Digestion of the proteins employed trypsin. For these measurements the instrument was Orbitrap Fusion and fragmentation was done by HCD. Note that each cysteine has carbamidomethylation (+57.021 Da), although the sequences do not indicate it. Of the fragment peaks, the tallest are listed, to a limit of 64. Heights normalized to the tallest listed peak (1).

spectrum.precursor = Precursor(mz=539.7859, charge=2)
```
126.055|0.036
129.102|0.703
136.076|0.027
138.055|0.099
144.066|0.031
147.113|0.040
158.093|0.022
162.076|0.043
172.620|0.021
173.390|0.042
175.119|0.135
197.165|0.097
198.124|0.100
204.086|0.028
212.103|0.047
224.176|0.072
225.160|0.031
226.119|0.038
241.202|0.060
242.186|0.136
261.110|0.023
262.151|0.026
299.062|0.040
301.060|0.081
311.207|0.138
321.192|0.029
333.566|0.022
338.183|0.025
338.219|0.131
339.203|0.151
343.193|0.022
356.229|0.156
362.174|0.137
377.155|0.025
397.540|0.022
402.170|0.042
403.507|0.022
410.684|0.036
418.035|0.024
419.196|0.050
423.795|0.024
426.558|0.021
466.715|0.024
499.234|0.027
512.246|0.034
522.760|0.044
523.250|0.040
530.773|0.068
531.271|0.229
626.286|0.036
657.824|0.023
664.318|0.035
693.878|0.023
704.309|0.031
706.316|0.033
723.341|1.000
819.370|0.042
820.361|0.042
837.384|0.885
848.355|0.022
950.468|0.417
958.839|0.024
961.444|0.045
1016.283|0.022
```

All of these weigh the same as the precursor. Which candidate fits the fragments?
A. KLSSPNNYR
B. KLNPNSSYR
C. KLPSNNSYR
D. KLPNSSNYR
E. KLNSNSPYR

It's B: KLNPNSSYR.

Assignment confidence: very high
Fragment assignments:
136.076 imm(Y)
158.093 y1-NH3
175.119 y1
212.103 int(NP)
224.176 b2-H2O
225.160 b2-NH3
242.186 b2
338.183 y2
338.219 b3-H2O
339.203 b3-NH3
356.229 b3
362.174 y6++
410.684 y7-NH3++
419.196 y7++
512.246 y4
531.271 precursor-NH3++
626.286 y5
706.316 y6-NH3
723.341 y6
819.370 y7-H2O
820.361 y7-NH3
837.384 y7
950.468 y8